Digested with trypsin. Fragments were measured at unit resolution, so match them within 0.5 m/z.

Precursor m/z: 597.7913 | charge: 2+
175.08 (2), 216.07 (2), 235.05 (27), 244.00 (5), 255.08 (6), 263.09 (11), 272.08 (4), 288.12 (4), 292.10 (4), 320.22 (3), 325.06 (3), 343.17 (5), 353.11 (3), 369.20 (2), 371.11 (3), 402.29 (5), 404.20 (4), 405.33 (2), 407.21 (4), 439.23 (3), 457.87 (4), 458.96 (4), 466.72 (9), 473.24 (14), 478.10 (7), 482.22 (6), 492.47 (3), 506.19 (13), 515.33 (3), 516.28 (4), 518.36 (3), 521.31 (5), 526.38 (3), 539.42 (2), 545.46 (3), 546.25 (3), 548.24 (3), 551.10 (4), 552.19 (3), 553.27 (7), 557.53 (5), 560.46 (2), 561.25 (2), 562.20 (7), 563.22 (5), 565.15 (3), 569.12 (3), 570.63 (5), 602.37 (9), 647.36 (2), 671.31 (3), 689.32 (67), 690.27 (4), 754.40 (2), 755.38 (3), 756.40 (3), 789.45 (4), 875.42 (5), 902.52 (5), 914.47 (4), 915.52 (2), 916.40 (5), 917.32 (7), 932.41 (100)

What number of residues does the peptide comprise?
It has 10 residues.

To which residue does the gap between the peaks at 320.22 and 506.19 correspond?
Spacing 185.97 -> glutamate (E) with carbamidomethylation, residue mass 186.06.

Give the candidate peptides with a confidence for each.
YVGE[+57.0215]SEANIR, probability 90%

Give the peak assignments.
mz,ion
175.08,y1
235.05,a2
263.09,b2
288.12,y2
292.10,a3
320.22,b3
402.29,y3
466.72,y8++
473.24,y4
506.19,b4
602.37,y5
671.31,y6-H2O
689.32,y6
690.27,y6 isotope
875.42,y7
914.47,y8-H2O
915.52,y8-H2O isotope
932.41,y8

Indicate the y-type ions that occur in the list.
y1, y2, y3, y4, y5, y6, y7 and y8.

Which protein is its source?
Vesicle-fusing ATPase (Nsf, P46460, Mus musculus), residues 294 to 303 (not unique: other genes encoding it, 1).

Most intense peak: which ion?
m/z 932.41 is identified as y8, representing the last 8 residues (GESEANIR), charge 1+.